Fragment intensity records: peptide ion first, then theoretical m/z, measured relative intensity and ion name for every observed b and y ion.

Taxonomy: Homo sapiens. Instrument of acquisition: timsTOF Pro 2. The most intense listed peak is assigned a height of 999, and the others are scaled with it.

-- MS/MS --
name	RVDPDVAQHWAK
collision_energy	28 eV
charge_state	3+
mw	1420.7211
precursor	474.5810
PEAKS
218.150	662 [y2]
371.204	523 [b3]
583.283	999 [b5]
682.352	232 [b6]
839.452	232 [y7]

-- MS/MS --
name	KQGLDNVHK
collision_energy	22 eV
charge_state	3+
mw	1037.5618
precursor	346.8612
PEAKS
284.172	999 [y2]
314.182	234 [b3]
383.240	978 [y3]
427.266	829 [b4]
656.336	213 [b6]
725.394	468 [y6]

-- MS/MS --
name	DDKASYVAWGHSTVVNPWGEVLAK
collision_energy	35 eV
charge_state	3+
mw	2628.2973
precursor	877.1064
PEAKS
615.781	740 [b11(2+)]
659.297	419 [b12(2+)]
680.289	296 [b6]
802.446	999 [y7]
890.462	321 [y16(2+)]
1013.541	444 [y9]
1112.610	506 [y10]
1136.081	271 [y21(2+)]

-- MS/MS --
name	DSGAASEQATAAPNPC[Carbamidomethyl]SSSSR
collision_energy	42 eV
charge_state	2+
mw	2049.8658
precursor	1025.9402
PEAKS
260.088	687 [b3]
262.151	322 [y2]
331.125	999 [b4]
349.183	236 [y3]
402.162	526 [b5]
436.215	419 [y4]
489.194	290 [b6]
523.247	473 [y5]
618.237	247 [b7]
683.278	290 [y6]
746.295	258 [b8]
780.331	526 [y7]
817.332	462 [b9]
894.373	129 [y8]
918.380	118 [b10]
989.417	548 [b11]
991.426	333 [y9]
1060.454	591 [b12]
1062.463	601 [y10]
1133.500	301 [y11]
1234.548	623 [y12]
1271.550	226 [b14]
1305.585	118 [y13]
1433.644	408 [y14]

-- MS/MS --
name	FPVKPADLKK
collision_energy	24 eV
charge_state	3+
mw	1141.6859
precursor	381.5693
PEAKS
400.255	848 [y7(2+)]
498.316	999 [y9(2+)]
503.319	460 [y4]
671.409	404 [y6]
799.504	238 [y7]

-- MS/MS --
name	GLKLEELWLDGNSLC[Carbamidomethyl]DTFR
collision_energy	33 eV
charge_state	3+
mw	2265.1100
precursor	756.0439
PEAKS
322.187	210 [y2]
349.650	92 [y5(2+)]
406.192	437 [y6(2+)]
412.292	646 [b4]
423.235	462 [y3]
449.708	445 [y7(2+)]
485.274	554 [b8(2+)]
506.729	84 [y8(2+)]
535.240	92 [y9(2+)]
538.262	781 [y4]
541.334	512 [b5]
599.329	101 [b10(2+)]
627.840	218 [b11(2+)]
649.296	378 [y11(2+)]
670.377	361 [b6]
698.293	999 [y5]
728.378	101 [b13(2+)]
742.335	327 [y12(2+)]
783.461	520 [b7]
798.877	319 [y13(2+)]
811.377	663 [y6]
898.409	655 [y7]
969.540	420 [b8]
1012.452	546 [y8]
1069.473	277 [y9]
1082.625	84 [b9]
1184.500	479 [y10]
1197.651	688 [b10]
1254.673	84 [b11]
1297.584	84 [y11]
1368.716	218 [b12]
1455.748	92 [b13]

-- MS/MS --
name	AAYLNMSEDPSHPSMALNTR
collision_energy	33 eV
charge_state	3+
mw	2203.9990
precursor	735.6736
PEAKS
306.145	555 [b3]
390.210	464 [y3]
419.229	605 [b4]
445.232	504 [y8(2+)]
503.294	262 [y4]
513.761	353 [y9(2+)]
557.277	494 [y10(2+)]
574.331	121 [y5]
605.803	404 [y11(2+)]
663.317	394 [y12(2+)]
664.312	494 [b6]
727.838	394 [y13(2+)]
771.354	474 [y14(2+)]
836.875	535 [y15(2+)]
889.456	515 [y8]
893.896	636 [y16(2+)]
950.438	999 [y17(2+)]
1026.515	434 [y9]
1031.970	343 [y18(2+)]
1067.488	131 [y19(2+)]
1113.547	111 [y10]
1210.600	111 [y11]
1325.627	101 [y12]

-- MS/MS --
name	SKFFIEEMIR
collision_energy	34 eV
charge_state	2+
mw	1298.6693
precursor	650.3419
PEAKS
216.134	248 [b2]
363.203	533 [b3]
419.243	383 [y3]
510.271	243 [b4]
548.286	228 [y4]
623.355	160 [b5]
677.329	212 [y5]
790.413	393 [y6]
937.481	368 [y7]
1084.550	999 [y8]